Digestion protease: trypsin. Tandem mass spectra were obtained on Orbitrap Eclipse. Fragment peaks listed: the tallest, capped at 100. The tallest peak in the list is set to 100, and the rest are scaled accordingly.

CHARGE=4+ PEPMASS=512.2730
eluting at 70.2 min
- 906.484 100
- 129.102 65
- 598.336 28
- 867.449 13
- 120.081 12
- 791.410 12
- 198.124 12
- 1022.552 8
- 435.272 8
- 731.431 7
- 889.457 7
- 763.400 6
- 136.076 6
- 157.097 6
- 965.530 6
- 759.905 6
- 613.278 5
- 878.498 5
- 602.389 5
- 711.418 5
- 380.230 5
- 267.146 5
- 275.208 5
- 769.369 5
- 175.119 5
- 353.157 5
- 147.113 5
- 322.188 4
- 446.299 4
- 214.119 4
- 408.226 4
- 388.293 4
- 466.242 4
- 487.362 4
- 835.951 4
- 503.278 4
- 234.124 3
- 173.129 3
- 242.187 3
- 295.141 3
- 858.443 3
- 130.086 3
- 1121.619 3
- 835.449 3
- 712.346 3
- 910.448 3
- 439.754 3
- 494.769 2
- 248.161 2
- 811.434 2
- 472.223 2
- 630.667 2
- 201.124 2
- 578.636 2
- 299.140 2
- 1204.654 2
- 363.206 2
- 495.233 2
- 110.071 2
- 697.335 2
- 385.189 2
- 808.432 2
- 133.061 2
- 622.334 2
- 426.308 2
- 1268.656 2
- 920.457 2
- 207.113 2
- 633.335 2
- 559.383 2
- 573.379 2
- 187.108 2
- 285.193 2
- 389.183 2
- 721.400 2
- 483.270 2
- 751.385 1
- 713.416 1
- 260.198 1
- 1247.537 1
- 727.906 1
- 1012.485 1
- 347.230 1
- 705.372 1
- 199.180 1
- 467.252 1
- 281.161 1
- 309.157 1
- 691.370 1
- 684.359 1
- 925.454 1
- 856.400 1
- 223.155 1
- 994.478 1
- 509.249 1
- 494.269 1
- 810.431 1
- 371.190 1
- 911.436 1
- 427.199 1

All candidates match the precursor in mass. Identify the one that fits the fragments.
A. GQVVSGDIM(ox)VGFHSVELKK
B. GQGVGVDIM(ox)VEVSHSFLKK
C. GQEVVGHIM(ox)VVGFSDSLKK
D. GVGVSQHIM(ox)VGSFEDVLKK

D = GVGVSQHIM(ox)VGSFEDVLKK. Matched b and y ions: 4 for A, 4 for B, 3 for C and 21 for D.

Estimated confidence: 99%
Ion assignments:
mz,ion
110.071,imm H
120.081,imm F
129.102,a2
130.086,y1-NH3
147.113,y1
157.097,b2
214.119,b3
275.208,y2
353.157,SQH internal
388.293,y3
439.754,y7++
466.242,SQHI internal
483.270,y8++
487.362,y4
578.636,y15+++
602.389,y5
630.667,y17+++
691.370,y12++
713.416,y6-H2O
727.906,y13-CH4SO++
731.431,y6
751.385,y13-NH3++
759.905,y13++
835.449,y15-CH4SO++
835.951,y15-CH4SO++ iso1
858.443,y15-H2O++
867.449,y15++
878.498,y7
925.454,b9
965.530,y8
1022.552,y9
1121.619,y10
1204.654,y11-CH4SO
1268.656,y11